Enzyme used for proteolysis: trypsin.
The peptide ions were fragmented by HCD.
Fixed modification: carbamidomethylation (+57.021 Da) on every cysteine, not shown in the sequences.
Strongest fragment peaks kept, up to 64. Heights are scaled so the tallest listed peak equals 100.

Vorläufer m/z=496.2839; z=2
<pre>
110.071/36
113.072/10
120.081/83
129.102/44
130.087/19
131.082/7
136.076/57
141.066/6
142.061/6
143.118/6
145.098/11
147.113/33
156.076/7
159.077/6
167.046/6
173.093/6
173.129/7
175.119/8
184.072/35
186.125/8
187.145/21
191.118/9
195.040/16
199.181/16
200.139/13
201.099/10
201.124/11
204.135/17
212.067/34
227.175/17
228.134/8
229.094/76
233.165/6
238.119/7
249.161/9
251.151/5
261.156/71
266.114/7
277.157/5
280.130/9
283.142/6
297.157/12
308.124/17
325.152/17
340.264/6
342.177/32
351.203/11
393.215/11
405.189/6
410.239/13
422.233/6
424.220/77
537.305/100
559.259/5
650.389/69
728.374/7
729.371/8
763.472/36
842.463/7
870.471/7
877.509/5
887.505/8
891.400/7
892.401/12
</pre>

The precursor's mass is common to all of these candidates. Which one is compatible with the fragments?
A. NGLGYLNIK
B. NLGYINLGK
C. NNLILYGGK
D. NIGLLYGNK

The answer is C, NNLILYGGK.

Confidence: 0.99
Matched peaks: 147.11 y1, 204.14 y2, 261.16 y3, 424.22 y4, 537.31 y5, 650.39 y6, 763.47 y7, 877.51 y8, 229.09 b2, 342.18 b3, 129.10 y1-H2O, 130.09 y1-NH3, 186.13 y2-H2O, 212.07 b2-NH3, 325.15 b3-NH3, 201.10 a2, 199.18 internal LI-CO, 200.14 internal NL-CO, 227.18 internal LI, 228.13 internal NL, 249.16 internal LY-CO, 277.16 internal LY, 136.08 imm Y